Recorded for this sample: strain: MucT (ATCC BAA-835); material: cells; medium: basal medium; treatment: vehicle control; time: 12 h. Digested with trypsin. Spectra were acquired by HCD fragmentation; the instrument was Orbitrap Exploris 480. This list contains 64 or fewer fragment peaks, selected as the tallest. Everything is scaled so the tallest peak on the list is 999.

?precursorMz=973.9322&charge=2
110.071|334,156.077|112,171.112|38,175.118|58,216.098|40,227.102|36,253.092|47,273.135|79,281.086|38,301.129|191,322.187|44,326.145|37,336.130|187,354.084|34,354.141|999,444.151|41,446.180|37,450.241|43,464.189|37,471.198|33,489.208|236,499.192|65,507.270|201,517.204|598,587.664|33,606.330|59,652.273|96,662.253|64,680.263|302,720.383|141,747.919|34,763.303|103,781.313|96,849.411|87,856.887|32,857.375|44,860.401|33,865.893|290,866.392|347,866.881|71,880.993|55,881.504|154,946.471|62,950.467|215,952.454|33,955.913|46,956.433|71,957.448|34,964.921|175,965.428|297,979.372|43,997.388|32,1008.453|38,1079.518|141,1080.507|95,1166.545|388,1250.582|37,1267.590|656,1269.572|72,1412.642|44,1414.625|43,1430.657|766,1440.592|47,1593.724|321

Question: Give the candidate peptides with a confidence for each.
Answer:
- TDHYYTSETENVGQFR [very strong, 99%]

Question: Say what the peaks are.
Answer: Imm-H 110.071; y1 175.118; int DH 253.092; int HY-CO 273.135; int HY 301.129; y2 322.187; a3 326.145; b3-H2O 336.130; b3 354.141; y3 450.241; a4 489.208; b8 2+ 499.192; y4 507.270; b4 517.204; y5 606.330; a5 652.273; b5-H2O 662.253; b5 680.263; y6 720.383; b6-H2O 763.303; b6 781.313; y7 849.411; y14-H2O 2+ 856.887; y14-NH3 2+ 857.375; y14 2+ 865.893; y14 2+ M+1 866.392; y8 950.467; parent-H2O 2+ 964.921; parent-NH3 2+ 965.428; b8-H2O 979.372; b8 997.388; y9 1079.518; y10 1166.545; y11-NH3 1250.582; y11 1267.590; y12-H2O 1412.642; y12 1430.657; b12 1440.592; y13 1593.724

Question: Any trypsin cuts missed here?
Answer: No.